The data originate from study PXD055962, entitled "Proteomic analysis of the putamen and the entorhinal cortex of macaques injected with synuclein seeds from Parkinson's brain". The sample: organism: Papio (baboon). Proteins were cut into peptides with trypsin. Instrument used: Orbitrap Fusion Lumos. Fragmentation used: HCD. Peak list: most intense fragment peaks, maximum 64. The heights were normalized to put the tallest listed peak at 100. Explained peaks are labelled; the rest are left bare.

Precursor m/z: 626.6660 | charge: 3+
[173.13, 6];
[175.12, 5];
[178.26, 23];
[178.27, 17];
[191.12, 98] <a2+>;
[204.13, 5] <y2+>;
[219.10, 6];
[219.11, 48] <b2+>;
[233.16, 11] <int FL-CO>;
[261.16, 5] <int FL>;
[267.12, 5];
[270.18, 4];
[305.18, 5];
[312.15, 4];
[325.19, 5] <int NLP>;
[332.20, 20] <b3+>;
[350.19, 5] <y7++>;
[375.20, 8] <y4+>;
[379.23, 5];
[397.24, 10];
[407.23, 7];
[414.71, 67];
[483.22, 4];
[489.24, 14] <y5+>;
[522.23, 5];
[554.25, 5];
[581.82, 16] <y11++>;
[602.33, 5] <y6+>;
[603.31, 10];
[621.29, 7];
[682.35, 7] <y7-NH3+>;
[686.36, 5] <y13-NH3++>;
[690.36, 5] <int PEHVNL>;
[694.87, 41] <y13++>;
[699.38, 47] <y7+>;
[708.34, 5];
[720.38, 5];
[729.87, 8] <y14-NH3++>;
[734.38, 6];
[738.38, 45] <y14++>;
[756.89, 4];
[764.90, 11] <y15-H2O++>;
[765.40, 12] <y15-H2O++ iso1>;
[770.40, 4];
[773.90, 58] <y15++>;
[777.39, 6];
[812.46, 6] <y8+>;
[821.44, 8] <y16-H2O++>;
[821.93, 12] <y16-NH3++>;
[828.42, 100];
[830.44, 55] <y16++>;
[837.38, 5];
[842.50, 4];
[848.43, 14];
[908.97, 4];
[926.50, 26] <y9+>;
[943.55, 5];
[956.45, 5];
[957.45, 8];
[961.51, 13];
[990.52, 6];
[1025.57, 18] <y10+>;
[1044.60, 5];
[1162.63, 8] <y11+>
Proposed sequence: AFLASPEHVNLPINGNGK - very high, 99%
Mods: none; Monoisotopic mass: 1876.9795 Da; Share of listed intensity explained: 61%; Cleavages seen: 13 of 17; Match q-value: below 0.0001